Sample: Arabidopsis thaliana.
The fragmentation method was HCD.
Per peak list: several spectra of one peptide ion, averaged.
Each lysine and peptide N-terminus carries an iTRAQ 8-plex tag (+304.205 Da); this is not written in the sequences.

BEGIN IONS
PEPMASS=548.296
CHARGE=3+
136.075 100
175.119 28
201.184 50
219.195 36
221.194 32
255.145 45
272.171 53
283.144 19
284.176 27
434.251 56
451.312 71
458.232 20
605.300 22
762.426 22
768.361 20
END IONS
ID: ELTGGIYFGEPR, 99%
Modified residues: only the fixed ones; Molecular formula: C68[13C]7H115N18[15N]O22; Calculated mass: 1641.8669 Da; Explained intensity: 61%
Peaks accounted for:
m/z 136.075: Y immonium
m/z 434.251: b1
m/z 272.171: y2
m/z 255.145: y2-NH3
m/z 175.119: y1
m/z 762.426: b5
m/z 605.300: y5
m/z 768.361: y6
m/z 458.232: y4